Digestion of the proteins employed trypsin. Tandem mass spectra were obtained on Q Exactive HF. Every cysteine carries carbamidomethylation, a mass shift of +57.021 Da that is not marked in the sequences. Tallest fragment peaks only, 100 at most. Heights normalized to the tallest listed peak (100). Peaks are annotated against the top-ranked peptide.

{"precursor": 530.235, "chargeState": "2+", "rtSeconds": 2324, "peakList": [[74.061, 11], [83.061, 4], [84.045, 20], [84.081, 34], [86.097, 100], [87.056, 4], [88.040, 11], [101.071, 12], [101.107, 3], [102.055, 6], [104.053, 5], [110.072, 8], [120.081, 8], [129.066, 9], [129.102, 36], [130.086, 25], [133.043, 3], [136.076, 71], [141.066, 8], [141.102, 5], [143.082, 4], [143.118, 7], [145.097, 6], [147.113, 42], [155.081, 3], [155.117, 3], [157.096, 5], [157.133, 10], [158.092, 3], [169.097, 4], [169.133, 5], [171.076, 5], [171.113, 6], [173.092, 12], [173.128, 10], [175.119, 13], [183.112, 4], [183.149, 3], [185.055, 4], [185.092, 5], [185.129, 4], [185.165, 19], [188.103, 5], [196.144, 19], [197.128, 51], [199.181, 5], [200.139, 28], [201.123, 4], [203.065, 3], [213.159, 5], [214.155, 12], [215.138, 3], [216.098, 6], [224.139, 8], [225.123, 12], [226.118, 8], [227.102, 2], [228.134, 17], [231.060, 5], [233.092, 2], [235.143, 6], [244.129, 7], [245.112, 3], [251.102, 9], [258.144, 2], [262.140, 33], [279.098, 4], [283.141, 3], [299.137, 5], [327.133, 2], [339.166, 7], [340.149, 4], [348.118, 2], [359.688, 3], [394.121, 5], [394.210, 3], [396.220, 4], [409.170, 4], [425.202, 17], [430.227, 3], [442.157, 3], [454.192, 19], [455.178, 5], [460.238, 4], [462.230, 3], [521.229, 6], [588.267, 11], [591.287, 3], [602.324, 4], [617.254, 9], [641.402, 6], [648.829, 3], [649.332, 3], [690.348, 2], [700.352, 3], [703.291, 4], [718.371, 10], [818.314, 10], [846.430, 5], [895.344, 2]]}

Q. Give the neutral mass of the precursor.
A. It comes to 1058.455 Da, via (m/z − 1.00728) × 2.

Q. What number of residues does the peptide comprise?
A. Peptide length = 8 residues.

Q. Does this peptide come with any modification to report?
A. No, there is none to report.

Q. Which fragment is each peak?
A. 147.113 is y1; 262.140 is y2; 425.202 is y3; 588.267 is y4; 703.291 is y5; 818.314 is y6; 129.102 is y1-H2O; 130.086 is y1-NH3; 244.129 is y2-H2O; 245.112 is y2-NH3; 224.139 is b2-H2O; 225.123 is b2-NH3; 339.166 is b3-H2O; 340.149 is b3-NH3; 454.192 is b4-H2O; 455.178 is b4-NH3; 617.254 is b5-H2O; 895.344 is b7-H2O; 101.071 is a1; 214.155 is a2; 521.229 is p-H2O^2+; 203.065 is int. DD-CO; 231.060 is int. DD; 251.102 is int. DY-CO; 279.098 is int. DY; 299.137 is int. YY-CO; 327.133 is int. YY; 442.157 is int. DYY; 84.045 is immonium Q-NH3; 84.081 is immonium K-NH3; 86.097 is immonium L/I; 88.040 is immonium D; 101.107 is immonium K; 136.076 is immonium Y

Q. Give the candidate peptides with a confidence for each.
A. QLDDYYDK
How sure: 99%
Other contenders: none in contention